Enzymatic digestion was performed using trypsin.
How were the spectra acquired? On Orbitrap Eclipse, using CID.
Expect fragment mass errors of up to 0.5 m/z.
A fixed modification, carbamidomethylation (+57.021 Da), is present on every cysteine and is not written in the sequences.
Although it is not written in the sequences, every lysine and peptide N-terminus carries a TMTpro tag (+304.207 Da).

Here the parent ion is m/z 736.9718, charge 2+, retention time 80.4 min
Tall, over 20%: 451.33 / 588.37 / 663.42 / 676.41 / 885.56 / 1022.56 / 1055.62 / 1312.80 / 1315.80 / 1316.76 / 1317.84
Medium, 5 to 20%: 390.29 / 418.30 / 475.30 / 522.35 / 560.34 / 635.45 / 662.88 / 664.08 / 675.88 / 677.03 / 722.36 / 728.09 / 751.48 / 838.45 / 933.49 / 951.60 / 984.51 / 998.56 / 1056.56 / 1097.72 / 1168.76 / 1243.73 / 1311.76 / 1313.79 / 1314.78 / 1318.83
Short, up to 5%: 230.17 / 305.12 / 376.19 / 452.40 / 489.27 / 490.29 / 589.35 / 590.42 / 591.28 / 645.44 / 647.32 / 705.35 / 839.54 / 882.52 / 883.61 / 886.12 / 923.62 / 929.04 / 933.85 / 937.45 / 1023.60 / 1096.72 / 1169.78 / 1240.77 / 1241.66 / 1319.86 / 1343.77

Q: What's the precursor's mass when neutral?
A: That works out to 1471.929 Da: (m/z − 1.00728) × 2.

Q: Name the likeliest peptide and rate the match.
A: {"LGIYSLAK": "99%"}

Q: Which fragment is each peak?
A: 390.29: a1, 418.30: b1, 451.33: y1, 452.40: y1 isotope, 475.30: b2, 522.35: y2, 560.34: a3, 588.37: b3, 589.35: b3 isotope, 635.45: y3, 705.35: y4-NH3, 722.36: y4, 728.09: prec-H2O++, 751.48: b4, 838.45: b5, 839.54: b5 isotope, 885.56: y5, 923.62: a6, 933.49: b6-H2O, 951.60: b6, 998.56: y6, 1022.56: b7, 1023.60: b7 isotope, 1055.62: y7, 1056.56: y7 isotope